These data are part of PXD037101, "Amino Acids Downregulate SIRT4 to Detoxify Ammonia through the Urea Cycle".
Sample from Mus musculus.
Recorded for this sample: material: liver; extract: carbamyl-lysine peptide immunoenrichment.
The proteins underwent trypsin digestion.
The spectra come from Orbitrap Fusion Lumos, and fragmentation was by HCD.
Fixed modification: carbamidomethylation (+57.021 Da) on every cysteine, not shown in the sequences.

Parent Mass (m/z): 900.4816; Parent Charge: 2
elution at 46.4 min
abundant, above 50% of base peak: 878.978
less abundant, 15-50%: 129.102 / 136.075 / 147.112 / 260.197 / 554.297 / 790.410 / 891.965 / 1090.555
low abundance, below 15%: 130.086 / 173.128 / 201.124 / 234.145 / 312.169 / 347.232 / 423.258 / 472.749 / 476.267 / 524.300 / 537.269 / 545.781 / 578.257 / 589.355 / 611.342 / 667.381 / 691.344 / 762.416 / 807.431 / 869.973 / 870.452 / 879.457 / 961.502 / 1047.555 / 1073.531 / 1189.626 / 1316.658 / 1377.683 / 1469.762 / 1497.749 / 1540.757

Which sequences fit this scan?
* RYEEIVK[Carbamyl]EVSTYIK: good, 90%

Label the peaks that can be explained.
147.112 -> y1, 260.197 -> y2, 423.258 -> y3, 524.300 -> y4, 611.342 -> y5, 578.257 -> b4, 691.344 -> b5, 790.410 -> b6, 961.502 -> b7, 1090.555 -> b8, 545.781 -> b8^2, 1189.626 -> b9, 1377.683 -> b11, 1540.757 -> b12, 129.102 -> y1-H2O, 130.086 -> y1-NH3, 667.381 -> y11-H2O^2, 472.749 -> b7-NH3^2, 1073.531 -> b8-NH3, 537.269 -> b8-NH3^2, 762.416 -> a6, 891.965 -> precursor-NH3^2, 136.075 -> imm. Y